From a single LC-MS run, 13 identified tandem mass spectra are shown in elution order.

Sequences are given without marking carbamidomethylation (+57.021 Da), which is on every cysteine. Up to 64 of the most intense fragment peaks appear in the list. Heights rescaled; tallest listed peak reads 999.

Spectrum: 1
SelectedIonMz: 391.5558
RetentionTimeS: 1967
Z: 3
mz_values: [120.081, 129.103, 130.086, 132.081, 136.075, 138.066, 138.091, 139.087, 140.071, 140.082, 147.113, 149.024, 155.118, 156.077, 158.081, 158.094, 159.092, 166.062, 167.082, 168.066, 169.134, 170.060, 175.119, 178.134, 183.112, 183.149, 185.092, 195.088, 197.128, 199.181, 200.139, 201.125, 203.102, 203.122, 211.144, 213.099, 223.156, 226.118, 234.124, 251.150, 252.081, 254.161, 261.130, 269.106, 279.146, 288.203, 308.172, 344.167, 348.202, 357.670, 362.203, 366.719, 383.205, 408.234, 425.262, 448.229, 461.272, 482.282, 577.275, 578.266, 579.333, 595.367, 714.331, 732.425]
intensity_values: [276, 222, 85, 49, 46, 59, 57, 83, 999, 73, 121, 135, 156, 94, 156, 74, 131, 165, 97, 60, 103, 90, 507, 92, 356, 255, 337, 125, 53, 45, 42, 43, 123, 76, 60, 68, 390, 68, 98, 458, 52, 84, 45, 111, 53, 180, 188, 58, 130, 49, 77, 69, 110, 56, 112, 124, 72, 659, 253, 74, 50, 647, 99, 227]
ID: ETPLHLGHLR
ID confidence: very high
Cleavages seen: 6 of 9 | Protein match: Flavin prenyltransferase UbiX (ubiX, B4EZF0) | Residues the ladder does not order: E1-L4
Annotated peaks:
175.12: y1
288.20: y2
425.26: y3
482.28: y4
595.37: y5
732.43: y6
366.72: y6²⁺
158.09: y1-NH3
408.23: y3-NH3
203.10: a2
308.17: internal-HLG
348.20: internal-PLH

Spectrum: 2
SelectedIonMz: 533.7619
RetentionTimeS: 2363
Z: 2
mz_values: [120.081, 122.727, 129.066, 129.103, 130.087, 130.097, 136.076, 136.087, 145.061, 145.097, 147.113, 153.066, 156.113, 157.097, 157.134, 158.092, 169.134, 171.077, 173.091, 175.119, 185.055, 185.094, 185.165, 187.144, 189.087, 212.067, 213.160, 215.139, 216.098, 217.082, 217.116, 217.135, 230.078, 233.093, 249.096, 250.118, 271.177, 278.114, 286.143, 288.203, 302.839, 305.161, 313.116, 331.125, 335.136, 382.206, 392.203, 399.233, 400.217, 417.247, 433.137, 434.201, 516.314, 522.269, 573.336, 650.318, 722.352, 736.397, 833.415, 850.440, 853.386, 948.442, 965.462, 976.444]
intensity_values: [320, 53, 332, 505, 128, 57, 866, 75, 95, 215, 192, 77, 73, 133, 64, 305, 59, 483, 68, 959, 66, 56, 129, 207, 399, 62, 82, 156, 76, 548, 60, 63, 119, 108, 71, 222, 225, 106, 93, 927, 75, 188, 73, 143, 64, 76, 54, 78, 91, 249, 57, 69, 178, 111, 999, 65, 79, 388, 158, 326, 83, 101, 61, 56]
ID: TDNYGVEIR
ID confidence: very high
Cleavages seen: 8 of 8 | Protein match: Protein translocase subunit SecD (secD, B4EU15) | Residues the ladder does not order: none
Annotated peaks:
175.12: y1
288.20: y2
417.25: y3
516.31: y4
573.34: y5
736.40: y6
850.44: y7
965.46: y8
217.08: b2
331.13: b3
158.09: y1-NH3
271.18: y2-NH3
399.23: y3-H2O
400.22: y3-NH3
833.42: y7-NH3
948.44: y8-NH3
313.12: b3-H2O
189.09: a2
129.10: internal-GV-CO
157.10: internal-GV
230.08: internal-DN
250.12: internal-NY-CO
278.11: internal-NY
335.14: internal-NYG
434.20: internal-NYGV
136.08: immonium Y

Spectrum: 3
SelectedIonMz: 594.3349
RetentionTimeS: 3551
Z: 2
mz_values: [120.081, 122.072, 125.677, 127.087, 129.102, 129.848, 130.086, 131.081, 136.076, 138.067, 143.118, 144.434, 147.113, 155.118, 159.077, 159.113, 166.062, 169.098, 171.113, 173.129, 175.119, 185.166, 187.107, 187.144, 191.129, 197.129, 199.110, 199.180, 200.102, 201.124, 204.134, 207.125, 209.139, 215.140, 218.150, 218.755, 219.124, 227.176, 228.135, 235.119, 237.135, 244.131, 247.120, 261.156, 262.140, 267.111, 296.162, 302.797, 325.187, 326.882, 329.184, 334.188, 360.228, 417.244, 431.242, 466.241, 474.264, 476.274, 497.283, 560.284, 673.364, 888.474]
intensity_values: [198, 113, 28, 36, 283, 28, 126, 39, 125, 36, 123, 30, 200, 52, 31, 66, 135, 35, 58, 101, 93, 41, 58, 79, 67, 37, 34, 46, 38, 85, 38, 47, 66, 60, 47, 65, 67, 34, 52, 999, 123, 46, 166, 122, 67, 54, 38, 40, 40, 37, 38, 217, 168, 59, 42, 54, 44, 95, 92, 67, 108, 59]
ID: VSLNGQITLDK
ID confidence: high
Cleavages seen: 5 of 10 | Protein match: Exported protein (PMI3391, B4F292) | Residues the ladder does not order: V1-S2, N4-I7, T8-L9
Annotated peaks:
147.11: y1
262.14: y2
476.27: y4
888.47: y8
187.11: b2
129.10: y1-H2O
130.09: y1-NH3
244.13: y2-H2O
169.10: b2-H2O
159.11: a2

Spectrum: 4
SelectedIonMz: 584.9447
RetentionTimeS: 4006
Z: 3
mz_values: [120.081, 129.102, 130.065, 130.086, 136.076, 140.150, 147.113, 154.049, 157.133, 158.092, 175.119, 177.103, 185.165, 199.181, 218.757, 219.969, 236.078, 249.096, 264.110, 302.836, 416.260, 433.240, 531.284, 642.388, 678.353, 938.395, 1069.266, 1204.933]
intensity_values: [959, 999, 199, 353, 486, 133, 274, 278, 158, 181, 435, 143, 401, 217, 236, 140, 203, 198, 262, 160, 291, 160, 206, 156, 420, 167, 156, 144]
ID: (pyro)-QWQRPDGSHFDQLR
ID confidence: high
Cleavages seen: 5 of 13 | Protein match: Thymidylate synthase (thyA, B4F2G6) | Residues the ladder does not order: Q1-S8, Q12-L13
Annotated peaks:
175.12: y1
416.26: y3
531.28: y4
678.35: y5
938.40: b8
158.09: y1-NH3
120.08: immonium F

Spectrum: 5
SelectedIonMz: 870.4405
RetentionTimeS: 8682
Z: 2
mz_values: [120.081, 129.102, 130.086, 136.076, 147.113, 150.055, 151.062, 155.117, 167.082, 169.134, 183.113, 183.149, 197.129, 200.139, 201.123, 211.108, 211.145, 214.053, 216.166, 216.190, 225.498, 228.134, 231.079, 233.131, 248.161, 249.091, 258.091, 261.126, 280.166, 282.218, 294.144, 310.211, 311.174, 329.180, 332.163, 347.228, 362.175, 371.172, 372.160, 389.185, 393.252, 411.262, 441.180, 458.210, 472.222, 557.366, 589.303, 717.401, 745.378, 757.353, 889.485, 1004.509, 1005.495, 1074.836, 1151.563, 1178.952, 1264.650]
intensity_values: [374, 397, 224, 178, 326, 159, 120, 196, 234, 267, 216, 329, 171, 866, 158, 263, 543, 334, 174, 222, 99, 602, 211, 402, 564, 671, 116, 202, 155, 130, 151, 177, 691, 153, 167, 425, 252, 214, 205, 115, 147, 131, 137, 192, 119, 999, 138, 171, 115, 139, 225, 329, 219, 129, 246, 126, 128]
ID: NLTM(ox)LFDATCPLVTK
ID confidence: very high
Cleavages seen: 11 of 14 | Protein match: 4-hydroxy-3-methylbut-2-enyl diphosphate reductase (ispH, B4F2T8) | Residues the ladder does not order: N1-L2, A8-T9, P11-L12
Annotated peaks:
147.11: y1
248.16: y2
347.23: y3
557.37: y5
717.40: y6
889.49: y8
1004.51: y9
1151.56: y10
1264.65: y11
228.13: b2
329.18: b3
589.30: b5
129.10: y1-H2O
130.09: y1-NH3
211.11: b2-NH3
311.17: b3-H2O
458.21: b4-H2O
200.14: a2
183.11: internal-VT-H2O
183.15: internal-PL-CO
201.12: internal-VT
211.15: internal-PL
231.08: internal-TM(ox)-H2O
233.13: internal-M(ox)L-CO
249.09: internal-TM(ox)
258.09: internal-CP
261.13: internal-M(ox)L
310.21: internal-PLV
362.18: internal-LTM(ox)
371.17: internal-CPL
411.26: internal-PLVT
472.22: internal-TCPL
120.08: immonium F

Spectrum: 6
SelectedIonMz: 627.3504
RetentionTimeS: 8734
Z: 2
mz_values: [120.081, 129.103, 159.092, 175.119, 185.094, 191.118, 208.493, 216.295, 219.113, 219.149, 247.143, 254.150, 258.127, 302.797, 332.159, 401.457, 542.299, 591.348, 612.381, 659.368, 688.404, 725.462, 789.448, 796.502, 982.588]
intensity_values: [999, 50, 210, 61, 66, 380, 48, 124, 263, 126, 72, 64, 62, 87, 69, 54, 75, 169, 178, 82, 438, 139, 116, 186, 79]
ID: AFFVTPPSFLK
ID confidence: high
Cleavages seen: 4 of 10 | Protein match: Glycosyl transferase (PMI3191, B4F147) | Residues the ladder does not order: A1-F2, F3-V4, P7-K11
Annotated peaks:
591.35: y5
688.40: y6
789.45: y7
219.11: b2
129.10: y1-H2O
191.12: a2
219.15: internal-FV-CO
247.14: internal-FV
332.16: internal-PSF
542.30: internal-PPSFL
120.08: immonium F
Probable co-eluting peptide: ASIWALGPLVAR (2+, m/z 627.37): y1 175.12, y6 612.38, y7 725.46, y8 796.50, y9 982.59

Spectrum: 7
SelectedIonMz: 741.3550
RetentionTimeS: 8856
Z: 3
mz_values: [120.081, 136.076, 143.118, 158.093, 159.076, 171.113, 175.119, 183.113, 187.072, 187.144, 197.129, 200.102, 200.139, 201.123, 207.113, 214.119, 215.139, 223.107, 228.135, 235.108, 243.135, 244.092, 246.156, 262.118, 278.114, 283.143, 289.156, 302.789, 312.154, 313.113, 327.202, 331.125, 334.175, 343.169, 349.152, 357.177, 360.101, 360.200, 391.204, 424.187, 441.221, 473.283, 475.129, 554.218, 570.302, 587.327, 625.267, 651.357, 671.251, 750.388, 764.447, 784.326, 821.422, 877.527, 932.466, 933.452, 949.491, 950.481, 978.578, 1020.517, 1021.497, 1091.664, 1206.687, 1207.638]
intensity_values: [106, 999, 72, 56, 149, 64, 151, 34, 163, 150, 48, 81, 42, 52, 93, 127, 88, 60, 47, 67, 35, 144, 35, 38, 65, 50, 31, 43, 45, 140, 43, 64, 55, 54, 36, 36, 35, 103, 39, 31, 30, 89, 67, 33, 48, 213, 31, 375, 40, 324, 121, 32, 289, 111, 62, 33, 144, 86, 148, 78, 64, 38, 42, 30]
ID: VAYFNELDSYAQAYNLNAR
ID confidence: very high
Cleavages seen: 11 of 18 | Protein match: UDP-glucose 6-dehydrogenase (ugd, B4F145) | Residues the ladder does not order: V1-A2, F4-Y10
Annotated peaks:
175.12: y1
246.16: y2
360.20: y3
473.28: y4
587.33: y5
750.39: y6
821.42: y7
949.49: y8
1020.52: y9
171.11: b2
334.18: b3
158.09: y1-NH3
343.17: y3-NH3
570.30: y5-NH3
932.47: y8-NH3
143.12: a2
200.10: internal-AQ
200.14: internal-NL-CO
207.11: internal-AY-CO
215.14: internal-EL-CO
228.14: internal-NL
235.11: internal-AY
243.14: internal-EL
262.12: internal-FN
278.11: internal-YN
349.15: internal-AYN
357.18: internal-NEL
120.08: immonium F
136.08: immonium Y
Probable co-eluting peptide: DAGSITIDDEDITLLPLHER (3+, m/z 741.71): b2 187.07, b3 244.09, b4 331.13, y3 441.22, y5 651.36, y7 877.53, y8 978.58, y10 1206.69

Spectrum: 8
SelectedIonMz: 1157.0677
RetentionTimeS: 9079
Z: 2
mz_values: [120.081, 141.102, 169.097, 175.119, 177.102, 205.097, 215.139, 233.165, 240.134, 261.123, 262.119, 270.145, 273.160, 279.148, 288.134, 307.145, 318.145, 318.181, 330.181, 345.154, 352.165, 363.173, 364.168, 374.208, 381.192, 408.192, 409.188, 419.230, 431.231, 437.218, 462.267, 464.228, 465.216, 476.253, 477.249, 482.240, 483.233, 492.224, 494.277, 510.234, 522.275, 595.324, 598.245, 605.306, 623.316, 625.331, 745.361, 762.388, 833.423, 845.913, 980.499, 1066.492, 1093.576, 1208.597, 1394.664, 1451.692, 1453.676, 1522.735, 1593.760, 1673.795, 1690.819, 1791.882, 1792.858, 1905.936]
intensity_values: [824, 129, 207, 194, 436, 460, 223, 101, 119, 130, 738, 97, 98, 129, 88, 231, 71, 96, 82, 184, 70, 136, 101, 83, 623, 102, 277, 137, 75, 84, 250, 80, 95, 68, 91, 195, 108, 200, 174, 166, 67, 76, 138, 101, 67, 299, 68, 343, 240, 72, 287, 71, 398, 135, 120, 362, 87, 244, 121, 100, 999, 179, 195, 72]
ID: GFGFITPAAGGEDIFAHYSSIR
ID confidence: very high
Cleavages seen: 17 of 21 | Protein match: Cold shock-like protein CspD (cspD, B4EV81) | Residues the ladder does not order: G1-F2, G11-E12, S19-I21
Annotated peaks:
175.12: y1
462.27: y4
625.33: y5
762.39: y6
833.42: y7
980.50: y8
1093.58: y9
1208.60: y10
1394.66: y12
1451.69: y13
1522.74: y14
1593.76: y15
1690.82: y16
845.91: y16²⁺
1791.88: y17
205.10: b2
262.12: b3
409.19: b4
522.28: b5
623.32: b6
745.36: y6-NH3
1673.80: y16-NH3
605.31: b6-H2O
177.10: a2
381.19: a4
494.28: a5
595.32: a6
141.10: internal-PA-CO
169.10: internal-PA
215.14: internal-IT
240.13: internal-PAA
270.15: internal-TPA
318.18: internal-GFI
352.17: internal-FGF
419.23: internal-GFIT
120.08: immonium F

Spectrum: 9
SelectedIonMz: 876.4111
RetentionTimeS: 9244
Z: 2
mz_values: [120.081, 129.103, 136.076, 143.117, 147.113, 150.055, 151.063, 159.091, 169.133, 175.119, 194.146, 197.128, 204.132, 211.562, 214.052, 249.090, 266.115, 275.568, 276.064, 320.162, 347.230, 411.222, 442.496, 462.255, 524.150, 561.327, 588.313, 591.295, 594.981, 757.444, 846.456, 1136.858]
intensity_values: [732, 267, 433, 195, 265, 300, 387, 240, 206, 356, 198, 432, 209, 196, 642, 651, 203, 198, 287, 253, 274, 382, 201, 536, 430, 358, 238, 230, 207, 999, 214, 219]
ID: TM(ox)CDVWWPVVDSLK
ID confidence: very high
Cleavages seen: 7 of 13 | Protein match: PTS-dependent dihydroxyacetone kinase, ADP-binding subunit (dhaL, B4EW91) | Residues the ladder does not order: T1-M2, C3-D4, V5-W7, P8-V9, S12-L13
Annotated peaks:
147.11: y1
347.23: y3
462.26: y4
561.33: y5
757.44: y7
249.09: b2
524.15: b4
129.10: y1-H2O
411.22: internal-PVVD
159.09: immonium W

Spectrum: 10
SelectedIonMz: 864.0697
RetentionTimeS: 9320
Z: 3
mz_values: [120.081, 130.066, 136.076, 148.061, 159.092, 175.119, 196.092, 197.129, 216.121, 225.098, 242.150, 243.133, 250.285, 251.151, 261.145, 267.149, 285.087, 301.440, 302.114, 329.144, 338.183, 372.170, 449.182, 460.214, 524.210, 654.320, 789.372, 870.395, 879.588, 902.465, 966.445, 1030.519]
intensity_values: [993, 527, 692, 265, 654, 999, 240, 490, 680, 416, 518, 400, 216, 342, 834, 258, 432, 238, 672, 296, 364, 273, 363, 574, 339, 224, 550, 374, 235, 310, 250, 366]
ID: WDFFSHLPESLHQLTIDM(ox)SDR
ID confidence: high
Cleavages seen: 5 of 20 | Protein match: Catalase (katA, P42321) | Residues the ladder does not order: W1-D2, F4-Q13, L14-D17, M18-D20
Annotated peaks:
175.12: y1
524.21: y4
966.45: y8
302.11: b2
449.18: b3
460.21: y4-CH4SO
789.37: y7-CH4SO
1030.52: y9-CH4SO
338.18: internal-SHL
120.08: immonium F
159.09: immonium W

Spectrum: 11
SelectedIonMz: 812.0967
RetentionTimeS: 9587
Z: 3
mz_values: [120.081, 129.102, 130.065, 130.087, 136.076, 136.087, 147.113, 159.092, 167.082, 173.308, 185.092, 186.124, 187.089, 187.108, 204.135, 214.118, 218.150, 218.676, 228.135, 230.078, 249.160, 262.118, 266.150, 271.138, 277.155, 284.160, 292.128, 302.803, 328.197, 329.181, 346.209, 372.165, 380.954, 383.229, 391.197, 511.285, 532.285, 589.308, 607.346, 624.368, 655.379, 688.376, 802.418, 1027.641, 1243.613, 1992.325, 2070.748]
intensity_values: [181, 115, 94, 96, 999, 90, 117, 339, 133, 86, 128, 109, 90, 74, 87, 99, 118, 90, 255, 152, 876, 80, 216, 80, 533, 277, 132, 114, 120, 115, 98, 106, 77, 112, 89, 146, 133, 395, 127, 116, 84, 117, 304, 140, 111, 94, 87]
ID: YLLPSVVQYQVDNINVGWQAK
ID confidence: high
Cleavages seen: 8 of 20 | Protein match: Chaperone protein HscA (hscA, B4EZU4) | Residues the ladder does not order: Y1-L2, L3-I14
Annotated peaks:
147.11: y1
218.15: y2
346.21: y3
532.29: y4
589.31: y5
688.38: y6
802.42: y7
277.16: b2
129.10: y1-H2O
130.09: y1-NH3
328.20: y3-H2O
329.18: y3-NH3
655.38: b6-H2O
249.16: a2
167.08: internal-PS-H2O
185.09: internal-PS
186.12: internal-NV-CO
187.11: internal-SV
214.12: internal-NV
228.14: internal-VQ
230.08: internal-DN
266.15: internal-PSV-H2O
271.14: internal-NVG
284.16: internal-PSV
292.13: internal-QY
372.17: internal-GWQ
383.23: internal-PSVV
391.20: internal-VQY
511.29: internal-PSVVQ
136.08: immonium Y
159.09: immonium W

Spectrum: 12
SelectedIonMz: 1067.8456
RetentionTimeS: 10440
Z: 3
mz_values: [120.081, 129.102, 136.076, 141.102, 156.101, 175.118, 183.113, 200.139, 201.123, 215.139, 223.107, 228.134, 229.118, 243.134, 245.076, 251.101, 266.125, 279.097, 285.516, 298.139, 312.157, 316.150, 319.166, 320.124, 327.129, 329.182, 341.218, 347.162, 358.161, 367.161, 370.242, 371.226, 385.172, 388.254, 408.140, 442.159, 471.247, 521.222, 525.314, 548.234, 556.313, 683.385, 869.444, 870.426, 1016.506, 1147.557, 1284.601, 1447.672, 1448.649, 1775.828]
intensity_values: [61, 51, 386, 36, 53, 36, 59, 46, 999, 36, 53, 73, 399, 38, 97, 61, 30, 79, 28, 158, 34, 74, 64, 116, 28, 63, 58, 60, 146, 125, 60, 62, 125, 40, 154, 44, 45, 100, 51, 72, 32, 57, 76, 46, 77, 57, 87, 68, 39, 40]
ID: DISSYYDELINLTNLYHMFGEGTHQIK
ID confidence: high
Cleavages seen: 11 of 26 | Protein match: ribonucleoside-diphosphate reductase (nrdB, B4EZ32) | Residues the ladder does not order: D1-I2, S4-L12, T13-L15, G20-E21, G22-T23, Q25-K27
Annotated peaks:
388.25: y3
525.31: y4
683.39: y6
869.44: y8
1016.51: y9
1147.56: y10
1284.60: y11
1447.67: y12
1775.83: y15
229.12: b2
316.15: b3
129.10: y1-H2O
370.24: y3-H2O
371.23: y3-NH3
298.14: b3-H2O
385.17: b4-H2O
548.23: b5-H2O
201.12: a2
200.14: internal-IN-CO
215.14: internal-LT
223.11: internal-SY-CO
228.13: internal-IN
243.13: internal-EL
245.08: internal-DE
251.10: internal-SY
266.13: internal-HQ
279.10: internal-YD
329.18: internal-NLT
341.22: internal-LIN
358.16: internal-DEL
408.14: internal-YDE
442.16: internal-YYD
471.25: internal-DELI
521.22: internal-YDEL
120.08: immonium F
136.08: immonium Y

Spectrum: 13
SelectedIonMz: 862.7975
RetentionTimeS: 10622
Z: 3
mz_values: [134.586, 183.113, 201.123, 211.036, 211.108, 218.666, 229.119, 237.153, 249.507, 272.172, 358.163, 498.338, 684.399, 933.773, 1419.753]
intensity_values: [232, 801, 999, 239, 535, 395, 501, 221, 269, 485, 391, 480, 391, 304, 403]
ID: EVEVLQDQLLHLLEQDADLLPR
ID confidence: high
Cleavages seen: 6 of 21 | Protein match: RecBCD enzyme subunit RecC (recC, B4F2F9) | Residues the ladder does not order: E1-V2, V4-L10, H11-D16, A17-D18, P21-R22
Annotated peaks:
272.17: y2
498.34: y4
684.40: y6
1419.75: y12
229.12: b2
358.16: b3
211.11: b2-H2O
201.12: a2

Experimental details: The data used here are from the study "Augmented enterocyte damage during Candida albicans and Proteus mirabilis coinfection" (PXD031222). Organisms in this study: Candida albicans and Proteus mirabilis HI4320. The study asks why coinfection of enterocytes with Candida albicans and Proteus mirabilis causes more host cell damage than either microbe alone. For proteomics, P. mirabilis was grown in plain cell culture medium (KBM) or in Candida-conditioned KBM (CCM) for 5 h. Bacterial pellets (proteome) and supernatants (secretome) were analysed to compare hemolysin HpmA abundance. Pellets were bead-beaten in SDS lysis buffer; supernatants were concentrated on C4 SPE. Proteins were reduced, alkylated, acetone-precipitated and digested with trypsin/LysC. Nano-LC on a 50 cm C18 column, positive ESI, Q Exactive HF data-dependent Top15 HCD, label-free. Recorded for this sample: strain: HI4320; medium: KBM cell culture medium; treatment: none (unconditioned medium); time: 5 h. Protein cleavage by trypsin. Instrument used: Q Exactive HF.